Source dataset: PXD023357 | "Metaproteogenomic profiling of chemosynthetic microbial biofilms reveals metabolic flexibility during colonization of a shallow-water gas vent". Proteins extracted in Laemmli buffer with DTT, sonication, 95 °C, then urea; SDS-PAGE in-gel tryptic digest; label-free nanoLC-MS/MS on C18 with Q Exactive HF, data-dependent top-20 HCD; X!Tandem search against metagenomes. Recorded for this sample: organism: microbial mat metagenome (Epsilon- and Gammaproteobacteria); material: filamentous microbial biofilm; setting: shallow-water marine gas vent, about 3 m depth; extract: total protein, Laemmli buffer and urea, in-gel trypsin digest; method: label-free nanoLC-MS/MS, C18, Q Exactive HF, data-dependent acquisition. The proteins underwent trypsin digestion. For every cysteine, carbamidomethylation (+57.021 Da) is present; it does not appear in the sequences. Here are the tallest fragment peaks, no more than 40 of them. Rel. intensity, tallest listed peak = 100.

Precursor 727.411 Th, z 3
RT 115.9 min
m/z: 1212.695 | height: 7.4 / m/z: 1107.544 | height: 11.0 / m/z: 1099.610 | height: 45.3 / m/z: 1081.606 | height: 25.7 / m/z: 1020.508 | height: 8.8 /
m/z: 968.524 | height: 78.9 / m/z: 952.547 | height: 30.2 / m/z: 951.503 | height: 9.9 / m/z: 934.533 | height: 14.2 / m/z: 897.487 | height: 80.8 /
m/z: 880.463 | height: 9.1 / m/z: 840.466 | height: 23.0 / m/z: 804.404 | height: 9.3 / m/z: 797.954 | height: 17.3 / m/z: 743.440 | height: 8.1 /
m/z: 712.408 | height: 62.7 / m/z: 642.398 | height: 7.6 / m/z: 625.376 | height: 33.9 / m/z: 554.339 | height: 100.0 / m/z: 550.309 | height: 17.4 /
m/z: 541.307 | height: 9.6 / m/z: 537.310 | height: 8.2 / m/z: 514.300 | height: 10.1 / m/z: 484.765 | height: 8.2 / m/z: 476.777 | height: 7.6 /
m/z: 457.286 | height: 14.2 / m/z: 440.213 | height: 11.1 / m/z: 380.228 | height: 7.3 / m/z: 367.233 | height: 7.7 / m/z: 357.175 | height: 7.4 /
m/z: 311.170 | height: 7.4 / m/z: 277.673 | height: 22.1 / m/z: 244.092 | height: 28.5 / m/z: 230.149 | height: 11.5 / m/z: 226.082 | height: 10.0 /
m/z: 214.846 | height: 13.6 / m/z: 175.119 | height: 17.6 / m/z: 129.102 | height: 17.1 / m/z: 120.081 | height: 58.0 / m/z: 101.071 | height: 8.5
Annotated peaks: y(1) at 175.119, y(4) at 457.286, y(5) at 554.339, y(5)^2 at 277.673, y(6) at 625.376, y(7) at 712.408, y(8) at 840.466, y(9) at 897.487, y(10) at 968.524, y(10)^2 at 484.765, y(11) at 1081.606, y(11)^2 at 541.307, y(16)^2 at 797.954, b(2) at 244.092, b(3) at 357.175, b(9) at 952.547, b(9)^2 at 476.777, b(10) at 1099.610, b(10)^2 at 550.309, b(11) at 1212.695, y(5)-17 at 537.310, y(9)-17 at 880.463, y(10)-17 at 951.503, b(2)-18 at 226.082, b(4)-18 at 440.213, b(9)-18 at 934.533, int. TK at 230.149, int. PVVA at 367.233, int. PPGK at 380.228, int. PVVAF at 514.300, imm. Q at 101.071, imm. F at 120.081
Peptide call: ENITKPVVAFIAGQSAPPGKR (very high)
Modified residues: none
Monoisotopic mass: 2179.2113 Da
Matched intensity: 91%
Backbone bonds with an ion: 13 of 20
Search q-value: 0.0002
Precursor neutral mass: 2179.211 Da